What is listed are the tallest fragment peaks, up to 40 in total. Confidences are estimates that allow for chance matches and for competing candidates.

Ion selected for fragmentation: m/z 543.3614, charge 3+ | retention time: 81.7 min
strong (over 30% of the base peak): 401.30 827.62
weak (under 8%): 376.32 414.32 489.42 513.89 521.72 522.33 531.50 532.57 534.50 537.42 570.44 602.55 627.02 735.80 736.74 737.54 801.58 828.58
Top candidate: (tmt)-K(tmt)VDPQLLK(tmt)
How sure: 0.99
Modifications: a TMT 6/10/11-plex tag on the N-terminus, a TMT 6/10/11-plex tag on K1 and a TMT 6/10/11-plex tag on K8
Monoisotopic mass: 1627.0641 Da
Precursor error: -1.1 ppm
Intensity explained: 88%
Protein: Spatacsin (SPG11, Q96JI7)
Taxon: Homo sapiens
Observed mass: 1627.062 Da
Stretches of unproven order: K1-D3, P4-Q5
What each peak is: y1 at 376.32, b3²⁺ at 401.30, y2 at 489.42, b5²⁺ at 513.89, b6²⁺ at 570.44, y5 at 827.62, y5 13C at 828.58

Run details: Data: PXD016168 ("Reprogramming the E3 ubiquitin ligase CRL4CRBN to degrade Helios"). The sample was obtained from Homo sapiens. Sample details: run type: fraction series; strain: Jurkat; material: cells; health: T-cell acute lymphoblastic leukemia cell line; time: 4 hours; tmt channels: vehicle (DMSO) x3, ALV1 1 µM, ALV2 1 µM; fraction: 12. Digested with trypsin. Which instrument and fragmentation? Orbitrap Fusion Lumos and CID. Low-resolution MS/MS; allow 0.5 m/z on fragment masses.